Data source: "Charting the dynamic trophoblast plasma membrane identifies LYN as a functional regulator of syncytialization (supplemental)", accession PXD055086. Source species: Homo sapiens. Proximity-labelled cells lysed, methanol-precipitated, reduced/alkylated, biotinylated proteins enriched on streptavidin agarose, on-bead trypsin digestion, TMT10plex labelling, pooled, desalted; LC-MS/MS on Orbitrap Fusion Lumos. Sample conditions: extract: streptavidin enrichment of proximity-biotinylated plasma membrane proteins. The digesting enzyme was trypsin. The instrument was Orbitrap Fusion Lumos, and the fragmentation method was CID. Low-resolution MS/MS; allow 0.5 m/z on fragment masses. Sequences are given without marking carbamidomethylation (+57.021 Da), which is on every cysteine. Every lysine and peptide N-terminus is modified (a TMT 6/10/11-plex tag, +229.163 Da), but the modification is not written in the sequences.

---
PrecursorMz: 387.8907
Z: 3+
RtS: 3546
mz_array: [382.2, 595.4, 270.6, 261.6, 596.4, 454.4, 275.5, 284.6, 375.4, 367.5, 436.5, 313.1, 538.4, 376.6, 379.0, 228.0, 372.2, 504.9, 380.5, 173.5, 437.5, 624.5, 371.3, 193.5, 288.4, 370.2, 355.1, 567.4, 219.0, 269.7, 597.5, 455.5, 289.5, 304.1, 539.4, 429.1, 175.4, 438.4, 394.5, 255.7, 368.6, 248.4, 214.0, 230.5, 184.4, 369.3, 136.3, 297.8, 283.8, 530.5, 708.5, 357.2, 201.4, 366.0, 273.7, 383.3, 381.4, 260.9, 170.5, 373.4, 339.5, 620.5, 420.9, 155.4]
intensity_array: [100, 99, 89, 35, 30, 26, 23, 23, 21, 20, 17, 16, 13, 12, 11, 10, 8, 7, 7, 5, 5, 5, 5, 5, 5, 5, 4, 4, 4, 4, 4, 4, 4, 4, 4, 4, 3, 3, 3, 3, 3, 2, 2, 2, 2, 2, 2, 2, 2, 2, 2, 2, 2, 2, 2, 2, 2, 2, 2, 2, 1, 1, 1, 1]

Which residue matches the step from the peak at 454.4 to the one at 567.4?
gap=113.0; residue=leucine or isoleucine (L/I); residue mass=113.1

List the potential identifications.
HSIGYSIR
Chance of being right: 99%

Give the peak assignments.
y1 (175.4), b2 2+ (228.0), b3 2+ (284.6), y2 (288.4), b4 2+ (313.1), y3 (375.4), parent-H2O 3+ (382.2), b5 2+ (394.5), b2-H2O (436.5), b2-H2O 13C (437.5), b2 (454.4), b2 13C (455.5), y4 (538.4), b3 (567.4), y5 (595.4), y5 13C (596.4), b4 (624.5), y6 (708.5)

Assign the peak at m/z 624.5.
The ion b4 gives the peak at m/z 624.5; it corresponds to the first 4 residues (HSIG), charge 1+.

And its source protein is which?
Cadherin-5 (CDH5, P33151), residues 403 to 410.